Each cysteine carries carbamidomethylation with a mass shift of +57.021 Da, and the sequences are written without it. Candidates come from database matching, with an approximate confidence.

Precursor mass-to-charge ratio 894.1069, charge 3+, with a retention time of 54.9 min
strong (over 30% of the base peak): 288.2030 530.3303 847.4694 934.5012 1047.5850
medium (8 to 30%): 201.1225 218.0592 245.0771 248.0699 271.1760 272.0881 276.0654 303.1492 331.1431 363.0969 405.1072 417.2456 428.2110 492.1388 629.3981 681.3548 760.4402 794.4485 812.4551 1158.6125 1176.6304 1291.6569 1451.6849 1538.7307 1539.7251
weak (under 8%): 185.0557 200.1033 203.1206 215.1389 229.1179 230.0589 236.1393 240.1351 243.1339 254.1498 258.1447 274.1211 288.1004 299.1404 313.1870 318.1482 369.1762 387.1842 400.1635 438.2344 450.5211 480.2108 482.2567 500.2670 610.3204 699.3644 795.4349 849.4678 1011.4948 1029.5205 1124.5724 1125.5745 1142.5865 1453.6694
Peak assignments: 200.1033: internal QA; 201.1225: internal IS; 215.1389: internal EL-CO; 218.0592: internal CG; 229.1179: internal DL; 230.0589: internal SC-H2O; 240.1351: internal GIS-H2O; 243.1339: internal EL; 245.0771: internal DE; 248.0699: internal SC; 254.1498: b2-H2O+; 258.1447: internal GIS; 271.1760: y2-NH3+; 274.1211: internal IC; 276.0654: internal CD; 288.2030: y2+; 313.1870: internal LQA; 318.1482: internal SMV; 331.1431: internal ICG; 363.0969: internal SCD; 369.1762: b3-H2O+; 387.1842: b3+; 405.1072: internal CDE; 417.2456: y3+; 428.2110: internal DLQA; 482.2567: b4-H2O+; 492.1388: internal SCDE; 500.2670: b4+; 530.3303: y4+; 610.3204: b5-H2O+; 629.3981: y5+; 681.3548: b6-H2O+; 699.3644: b6+; 760.4402: y6+; 794.4485: b7-H2O+; 812.4551: b7+; 847.4694: y7+; 934.5012: y8+; 1011.4948: b9-H2O+; 1047.5850: y9+; 1124.5724: b10-H2O+; 1125.5745: b10-H2O+ iso1; 1142.5865: b10+; 1158.6125: y10-H2O+; 1176.6304: y10+; 1291.6569: y11+; 1451.6849: y12+; 1538.7307: y13+; 1539.7251: y13+ iso1
Candidates: {"[+42.0106]-TKDLQAICGISCDELSSMVLELR": "99%"}
Chemical formula: C111H190N30O40S3; Mass error: +2.6 ppm; Matched intensity: 89%; Bond coverage: 16 of 22; Protein's organism: Homo sapiens; Residues the ladder does not order: T1-D3, Q5-A6, C8-I10, L22-R23

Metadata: Sample: Homo sapiens. Conditions of this sample: health: Merkel cell carcinoma; material: extracellular vesicles (exosomes) from cell culture; strain: MCC13. Proteins were digested with trypsin. Frag. method: HCD.